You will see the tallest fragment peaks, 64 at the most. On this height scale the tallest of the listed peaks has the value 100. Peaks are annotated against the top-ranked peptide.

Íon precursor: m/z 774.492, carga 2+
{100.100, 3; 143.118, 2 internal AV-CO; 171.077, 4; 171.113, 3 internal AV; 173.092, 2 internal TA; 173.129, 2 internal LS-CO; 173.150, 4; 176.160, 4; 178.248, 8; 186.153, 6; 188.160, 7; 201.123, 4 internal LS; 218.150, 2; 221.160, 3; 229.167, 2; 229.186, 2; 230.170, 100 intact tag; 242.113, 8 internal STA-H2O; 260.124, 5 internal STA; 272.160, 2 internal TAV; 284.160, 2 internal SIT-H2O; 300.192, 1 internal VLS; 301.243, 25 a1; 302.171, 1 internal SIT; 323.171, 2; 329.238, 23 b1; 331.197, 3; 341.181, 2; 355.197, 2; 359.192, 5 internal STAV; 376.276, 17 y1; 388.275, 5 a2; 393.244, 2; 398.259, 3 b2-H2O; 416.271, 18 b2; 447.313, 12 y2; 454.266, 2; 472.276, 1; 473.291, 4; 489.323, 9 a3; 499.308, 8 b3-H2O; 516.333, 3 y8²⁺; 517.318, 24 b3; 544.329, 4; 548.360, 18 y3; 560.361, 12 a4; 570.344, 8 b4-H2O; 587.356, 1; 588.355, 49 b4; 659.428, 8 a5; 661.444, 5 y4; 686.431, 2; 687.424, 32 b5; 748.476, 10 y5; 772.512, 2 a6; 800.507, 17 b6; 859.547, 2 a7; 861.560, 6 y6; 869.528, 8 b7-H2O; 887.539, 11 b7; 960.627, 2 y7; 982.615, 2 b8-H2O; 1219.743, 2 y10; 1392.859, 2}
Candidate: [TMT6plex]-VSTAVLSITAK[TMT6plex]
Chance of being right: 0.99
Calculated mass: 1546.9700 Da | Intensity explained: 87% | Backbone bonds with an ion: 10 of 10 | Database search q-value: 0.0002 | From protein: 26S proteasome non-ATPase regulatory subunit 1 (PSMD1, Q99460) | Taxon: Homo sapiens | Residues whose order the peaks leave open: none

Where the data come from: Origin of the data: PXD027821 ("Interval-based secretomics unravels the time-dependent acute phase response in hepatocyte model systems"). The analysed material came from Homo sapiens. Sample details: material: secretome (cell culture supernatant). Protease used: trypsin. The measurements were made on Q Exactive.